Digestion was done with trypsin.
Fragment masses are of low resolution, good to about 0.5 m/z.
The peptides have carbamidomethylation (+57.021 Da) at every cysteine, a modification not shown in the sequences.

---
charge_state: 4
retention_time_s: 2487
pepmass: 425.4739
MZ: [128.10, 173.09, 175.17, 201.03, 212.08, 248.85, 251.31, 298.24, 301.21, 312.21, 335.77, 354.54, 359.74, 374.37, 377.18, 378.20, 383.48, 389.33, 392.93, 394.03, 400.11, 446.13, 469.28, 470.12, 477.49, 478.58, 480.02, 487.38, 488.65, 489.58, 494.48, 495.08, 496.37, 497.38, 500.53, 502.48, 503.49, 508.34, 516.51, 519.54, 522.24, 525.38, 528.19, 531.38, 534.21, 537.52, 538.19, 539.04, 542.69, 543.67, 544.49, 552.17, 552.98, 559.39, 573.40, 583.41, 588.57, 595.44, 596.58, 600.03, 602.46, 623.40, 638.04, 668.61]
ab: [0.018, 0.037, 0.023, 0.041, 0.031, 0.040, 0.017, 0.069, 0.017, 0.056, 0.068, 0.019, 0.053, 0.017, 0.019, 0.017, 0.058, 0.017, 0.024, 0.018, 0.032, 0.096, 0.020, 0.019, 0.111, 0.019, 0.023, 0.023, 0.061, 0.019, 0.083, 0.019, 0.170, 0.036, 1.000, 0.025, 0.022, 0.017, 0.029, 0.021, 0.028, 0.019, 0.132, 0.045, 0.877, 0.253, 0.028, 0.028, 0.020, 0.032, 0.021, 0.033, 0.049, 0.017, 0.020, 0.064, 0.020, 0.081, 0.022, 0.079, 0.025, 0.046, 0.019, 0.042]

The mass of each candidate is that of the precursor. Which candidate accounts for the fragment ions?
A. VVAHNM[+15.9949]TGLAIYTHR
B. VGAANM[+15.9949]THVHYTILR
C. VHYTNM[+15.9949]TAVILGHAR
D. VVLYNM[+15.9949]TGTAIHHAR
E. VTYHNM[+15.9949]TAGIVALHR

E.

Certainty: 0.99
Fragment annotation:
  175.17 y_1
  201.03 b_2
  312.21 y_2
  383.48 y_7++
  446.13 y_12+++
  469.28 y_9++
  494.48 y_13-H2O+++
  496.37 y_4 or b_9++
  500.53 y_13+++
  528.19 y_14-H2O+++
  534.21 y_14+++
  595.44 y_5
  596.58 y_5 iso1
  600.03 y_11++